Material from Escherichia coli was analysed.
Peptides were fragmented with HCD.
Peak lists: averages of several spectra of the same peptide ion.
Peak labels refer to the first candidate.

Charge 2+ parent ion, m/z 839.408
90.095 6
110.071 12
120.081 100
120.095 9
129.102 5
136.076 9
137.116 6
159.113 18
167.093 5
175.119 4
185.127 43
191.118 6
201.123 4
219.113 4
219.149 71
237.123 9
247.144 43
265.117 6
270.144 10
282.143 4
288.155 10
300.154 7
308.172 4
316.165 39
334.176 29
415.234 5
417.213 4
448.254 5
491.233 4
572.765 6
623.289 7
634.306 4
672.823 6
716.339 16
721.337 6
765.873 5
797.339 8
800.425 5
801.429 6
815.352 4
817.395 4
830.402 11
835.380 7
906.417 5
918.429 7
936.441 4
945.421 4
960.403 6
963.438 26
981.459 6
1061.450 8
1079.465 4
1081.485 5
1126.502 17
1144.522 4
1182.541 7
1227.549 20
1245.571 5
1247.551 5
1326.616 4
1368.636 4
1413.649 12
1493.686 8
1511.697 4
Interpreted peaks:
* 120.081 = imm(F)
* 219.149 = a2
* 247.144 = b2
* 185.127 = y1
* 316.165 = b3-H2O
* 334.176 = b3
* 1227.549 = y11-H2O
* 1126.502 = y10-H2O
* 716.339 = y13^2
* 1413.649 = y13-H2O
* 830.402 = parent-H2O^2
* 288.155 = internal SVT
* 270.144 = internal SVT-H2O
* 136.076 = imm(Y)
* 237.123 = internal TY-CO
* 1493.686 = b14
* 623.289 = y11^2
* 300.154 = y2
* 572.765 = y10^2
* 265.117 = internal TY
* 981.459 = y9
* 672.823 = y12^2
* 1245.571 = y11
* 448.254 = y3-H2O
* 415.234 = b4-H2O
* 765.873 = y14^2
* 282.143 = y2-H2O
* 1326.616 = y12-H2O
* 201.123 = internal VT
* 1144.522 = y10
* 491.233 = y9^2
Call: FVSVTYGANSGER(+10)DR(+10)
Estimated probability: 99%
Modified residues: a heavy SILAC label on R13 and a heavy SILAC label on R15
Calculated monoisotopic mass: 1676.8021 Da
Share of listed intensity explained: 71%
Organism: Escherichia coli